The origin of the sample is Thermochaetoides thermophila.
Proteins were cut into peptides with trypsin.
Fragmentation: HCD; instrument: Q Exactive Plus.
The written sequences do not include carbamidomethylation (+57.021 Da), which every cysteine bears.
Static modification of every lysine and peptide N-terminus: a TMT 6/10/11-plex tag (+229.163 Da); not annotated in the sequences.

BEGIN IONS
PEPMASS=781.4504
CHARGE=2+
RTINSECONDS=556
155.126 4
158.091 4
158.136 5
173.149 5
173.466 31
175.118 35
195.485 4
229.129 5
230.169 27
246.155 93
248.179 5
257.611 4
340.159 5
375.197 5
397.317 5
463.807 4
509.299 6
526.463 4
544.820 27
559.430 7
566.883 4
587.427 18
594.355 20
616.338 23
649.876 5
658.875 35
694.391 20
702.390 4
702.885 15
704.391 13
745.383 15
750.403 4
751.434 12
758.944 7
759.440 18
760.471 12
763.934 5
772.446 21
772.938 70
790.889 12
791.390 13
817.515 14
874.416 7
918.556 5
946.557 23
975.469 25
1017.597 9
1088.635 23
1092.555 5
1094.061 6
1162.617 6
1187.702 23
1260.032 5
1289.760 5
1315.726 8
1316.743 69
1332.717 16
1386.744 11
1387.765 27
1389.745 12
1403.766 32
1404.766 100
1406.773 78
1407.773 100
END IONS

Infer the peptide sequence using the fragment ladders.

Neutral mass 1560.886 Da (precursor m/z 781.4504, 2+).

Starting from water plus a proton (19.018), the y series reads from the C-terminus:
y1 175.118: +156.100 = R
y2 246.155: +71.037 = A
y3 375.197: +129.042 = E
y 616.338: +241.141 = a gap that could be L/I + Q
y 745.383: +129.045 = E
y 874.416: +129.033 = E
y 975.469: +101.053 = T
From the final y ion to the whole peptide (MH+): 586.42 = K(+229.16) with the terminal +229.16

b series | from N-terminus | start H+ (1.007):
b1 587.427: +586.420 = K(+229.16) with the terminal +229.16
b3 817.515: +230.088 = a gap that could be E + T
b4 946.557: +129.042 = E
b5 1017.597: +71.040 = A
b6 1088.635: +71.038 = A
b7 1187.702: +99.067 = V
b8 1316.743: +129.041 = E
b9 1387.765: +71.022 = A
From the end of the b ladder to the whole peptide (MH+, less water): 156.12 = R

matched_peptide = KTEEAAVEAR; calculated_mass = 1560.888 Da.

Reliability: almost certain
Annotation:
y(1): 175.118
y(2): 246.155
y(3): 375.197
y(6): 616.338
y(7): 745.383
y(8): 874.416
y(9): 975.469
b(1): 587.427
b(3): 817.515
b(4): 946.557
b(5): 1017.597
b(5)^2: 509.299
b(6): 1088.635
b(6)^2: 544.820
b(7): 1187.702
b(7)^2: 594.355
b(8): 1316.743
b(8)^2: 658.875
b(9): 1387.765
b(9)^2: 694.391
y(1)-NH3: 158.091
y(2)-NH3: 229.129
b(8)-H2O^2: 649.876
a(1): 559.430
p-H2O^2: 772.446
p-NH3^2: 772.938
intact tag: 230.169